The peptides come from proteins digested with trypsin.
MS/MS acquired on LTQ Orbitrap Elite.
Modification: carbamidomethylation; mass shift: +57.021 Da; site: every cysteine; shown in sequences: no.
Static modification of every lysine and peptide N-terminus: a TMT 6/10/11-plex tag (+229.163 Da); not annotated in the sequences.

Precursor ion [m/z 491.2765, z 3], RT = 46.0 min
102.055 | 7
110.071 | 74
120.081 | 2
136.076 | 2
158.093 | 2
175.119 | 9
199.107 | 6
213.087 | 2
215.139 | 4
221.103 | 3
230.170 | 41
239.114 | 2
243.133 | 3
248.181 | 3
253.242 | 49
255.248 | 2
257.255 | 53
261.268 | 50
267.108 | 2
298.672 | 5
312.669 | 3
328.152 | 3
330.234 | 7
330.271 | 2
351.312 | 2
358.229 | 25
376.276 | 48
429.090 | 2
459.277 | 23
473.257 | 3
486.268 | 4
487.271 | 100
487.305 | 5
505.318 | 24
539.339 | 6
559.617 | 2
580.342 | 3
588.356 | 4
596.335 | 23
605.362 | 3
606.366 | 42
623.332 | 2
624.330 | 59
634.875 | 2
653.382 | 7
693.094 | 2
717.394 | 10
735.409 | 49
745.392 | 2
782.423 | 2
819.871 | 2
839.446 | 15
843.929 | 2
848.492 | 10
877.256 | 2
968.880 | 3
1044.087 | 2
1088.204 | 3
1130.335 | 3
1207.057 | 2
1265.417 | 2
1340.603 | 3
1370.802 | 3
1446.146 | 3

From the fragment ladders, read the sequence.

Precursor record: m/z 491.2765 | charge 3+ | neutral mass 1470.808 Da.

Take water plus a proton (19.018) as the start and read the y series from the C-terminus:
y1 376.276: +357.258 = K(+229.16)
y2 505.318: +129.042 = E
y3 606.366: +101.048 = T
y4 735.409: +129.043 = E
y5 848.492: +113.083 = L/I
The last y ion falls 623.32 short of MH+, which corresponds to a stretch that the mass alone does not identify

b ladder from the N-terminus, baseline proton = 1.007:
b1 358.229: +357.222 = Q with the terminal +229.16
b2 487.271: +129.042 = E
b3 624.330: +137.059 = H

Peptide match QEHLETEK; calc. mass 1470.808 Da. The ladders do not distinguish L from I.

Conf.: 99%
Assignments: 487.271 [b2]; 110.071 [H immonium]; 624.330 [b3]; 735.409 [y4]; 376.276 [y1]; 606.366 [y3]; 230.170 [cleaved tag]; 358.229 [b1]; 505.318 [y2]; 459.277 [a2]; 596.335 [a3]; 717.394 [y4-H2O]; 848.492 [y5]; 330.234 [a1]; 102.055 [E immonium]; 487.305 [y2-H2O]; 215.139 [internal-LE-CO]; 588.356 [y3-H2O]; 243.133 [internal-LE]; 312.669 [b3++]; 267.108 [internal-EH]; 239.114 [internal-EH-CO]